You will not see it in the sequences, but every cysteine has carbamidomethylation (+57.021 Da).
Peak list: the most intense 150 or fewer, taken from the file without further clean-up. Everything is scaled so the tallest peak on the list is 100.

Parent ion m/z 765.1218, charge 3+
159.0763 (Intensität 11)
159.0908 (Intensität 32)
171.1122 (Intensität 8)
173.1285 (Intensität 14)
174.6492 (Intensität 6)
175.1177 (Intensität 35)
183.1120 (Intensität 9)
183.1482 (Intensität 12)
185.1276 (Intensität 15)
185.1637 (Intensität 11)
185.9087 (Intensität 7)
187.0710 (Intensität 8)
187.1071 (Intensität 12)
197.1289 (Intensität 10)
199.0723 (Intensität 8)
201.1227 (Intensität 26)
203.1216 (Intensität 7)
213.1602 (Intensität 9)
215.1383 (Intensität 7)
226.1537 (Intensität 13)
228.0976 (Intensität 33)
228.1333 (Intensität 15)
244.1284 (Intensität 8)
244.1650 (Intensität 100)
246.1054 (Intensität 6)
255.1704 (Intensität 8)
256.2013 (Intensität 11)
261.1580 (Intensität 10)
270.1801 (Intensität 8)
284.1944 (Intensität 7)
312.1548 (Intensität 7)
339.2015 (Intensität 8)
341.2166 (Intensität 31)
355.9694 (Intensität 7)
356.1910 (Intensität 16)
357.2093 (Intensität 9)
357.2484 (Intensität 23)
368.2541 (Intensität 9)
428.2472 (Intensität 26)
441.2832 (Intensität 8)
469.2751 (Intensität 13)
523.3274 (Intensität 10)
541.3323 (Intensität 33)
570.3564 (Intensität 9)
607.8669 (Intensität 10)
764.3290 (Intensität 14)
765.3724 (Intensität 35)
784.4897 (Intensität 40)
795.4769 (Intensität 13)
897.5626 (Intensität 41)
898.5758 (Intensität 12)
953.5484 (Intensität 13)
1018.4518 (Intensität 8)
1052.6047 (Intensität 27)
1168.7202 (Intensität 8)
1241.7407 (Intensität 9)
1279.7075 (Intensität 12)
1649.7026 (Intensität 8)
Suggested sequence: AIGGGIVGAVTGVTGSVISGIVAIPK
Probability correct: 90%
Elemental formula: C103H181N27O31; Monoisotopic mass: 2292.3417 Da; Precursor error: +0.8 ppm; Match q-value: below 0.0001; Organism: Phaeodactylum tricornutum; Measured neutral mass: 2292.344 Da; Order not shown by the fragments: A1-I2, V7-V10, T11-V13, T14-I18, S19-A23, P25-K26
What each peak is:
- b2, 185.13
- y2-H2O, 226.15
- int(TGS-H2O), 228.10
- int(IGG), 228.13
- int(GSV), 244.13
- y2, 244.17
- int(TGS), 246.11
- int(GIV), 270.18
- int(IVA), 284.19
- int(IVGA), 341.22
- b5, 356.19
- int(VTGV), 357.21
- y3, 357.25
- a6, 441.28
- b6, 469.28
- y8, 784.49
- b10, 795.48
- b13, 1052.60
- y13, 1241.74

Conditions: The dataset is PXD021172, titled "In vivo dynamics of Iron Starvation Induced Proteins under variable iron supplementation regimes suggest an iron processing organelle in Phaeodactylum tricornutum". organism=Phaeodactylum tricornutum. The peptides result from digestion with trypsin. The data come from Q Exactive Plus.